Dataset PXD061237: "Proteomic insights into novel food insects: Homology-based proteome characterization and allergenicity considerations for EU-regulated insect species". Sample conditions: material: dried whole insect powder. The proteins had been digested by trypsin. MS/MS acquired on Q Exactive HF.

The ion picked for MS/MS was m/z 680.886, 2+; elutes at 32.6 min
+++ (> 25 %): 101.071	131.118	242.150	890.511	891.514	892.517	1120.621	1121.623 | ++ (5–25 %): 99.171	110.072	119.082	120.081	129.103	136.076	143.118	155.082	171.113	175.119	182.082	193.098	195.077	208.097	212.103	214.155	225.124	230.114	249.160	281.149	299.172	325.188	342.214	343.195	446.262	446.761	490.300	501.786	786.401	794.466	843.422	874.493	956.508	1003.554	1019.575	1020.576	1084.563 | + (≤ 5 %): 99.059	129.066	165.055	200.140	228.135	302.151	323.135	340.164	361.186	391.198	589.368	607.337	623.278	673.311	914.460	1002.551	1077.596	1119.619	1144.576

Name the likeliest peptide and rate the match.
IQTQPGFVTTLR
Assignment confidence: very strong
Lower-ranked matches: n/a

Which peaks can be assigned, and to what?
mz,ion
175.119,y1+
490.300,y4+
589.368,y5+
890.511,y8+
1119.619,y10+
242.150,b2+
343.195,b3+
225.124,b2-NH3+
325.188,b3-H2O+
214.155,a2+
302.151,int PGF
101.071,imm(Q)
120.081,imm(F)

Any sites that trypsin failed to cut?
No missed sites.

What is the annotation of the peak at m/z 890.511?
m/z 890.511 corresponds to y8+, i.e. the last 8 residues (PGFVTTLR), charge 1+.

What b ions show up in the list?
b2 and b3.

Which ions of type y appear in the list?
y1, y4, y5, y8 and y10.